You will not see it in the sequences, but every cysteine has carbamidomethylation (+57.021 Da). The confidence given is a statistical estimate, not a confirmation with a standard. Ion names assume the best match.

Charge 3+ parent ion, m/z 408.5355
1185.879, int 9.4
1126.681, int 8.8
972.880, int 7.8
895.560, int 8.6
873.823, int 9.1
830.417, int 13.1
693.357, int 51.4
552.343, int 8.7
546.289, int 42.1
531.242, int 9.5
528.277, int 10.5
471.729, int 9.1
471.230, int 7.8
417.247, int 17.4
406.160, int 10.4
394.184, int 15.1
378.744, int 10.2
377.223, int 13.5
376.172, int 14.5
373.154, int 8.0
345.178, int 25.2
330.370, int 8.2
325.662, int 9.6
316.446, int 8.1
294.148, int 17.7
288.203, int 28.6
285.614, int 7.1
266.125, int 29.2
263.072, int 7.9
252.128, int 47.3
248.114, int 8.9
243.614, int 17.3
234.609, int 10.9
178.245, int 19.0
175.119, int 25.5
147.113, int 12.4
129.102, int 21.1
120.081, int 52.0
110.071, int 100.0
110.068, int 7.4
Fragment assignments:
- y1 +R, 175.119
- y2 +I, 288.203
- y3 +E, 417.247
- y4 +E, 546.289
- y5 +F, 693.357
- y6 +H, 830.417
- b2 +HQ, 266.125
- b3 +Q, 394.184
- b4 +H, 531.242
- y4-H2O, 528.277
- y7-NH3²⁺, 471.230
- b2-H2O, 248.114
- b3-H2O, 376.172
- internal-FEE, 406.160
- H immonium, 110.071
- F immonium, 120.081
- y7-NH3²⁺+i, 471.729
Best candidate: HQQHFEEIR (very strong, 99%)
Formula: C53H78N18O16
Bonds covered: 7 of 8
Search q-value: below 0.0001
Observed mass: 1222.585 Da

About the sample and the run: This sample is of Prevotella intermedia ATCC 25611 = DSM 20706 origin. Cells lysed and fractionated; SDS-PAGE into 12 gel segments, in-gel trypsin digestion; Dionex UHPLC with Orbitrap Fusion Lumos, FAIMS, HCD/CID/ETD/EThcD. Sample conditions: strain: ATCC 25611. Proteolysis was carried out with trypsin. The mass spectrometer was Orbitrap Fusion Lumos.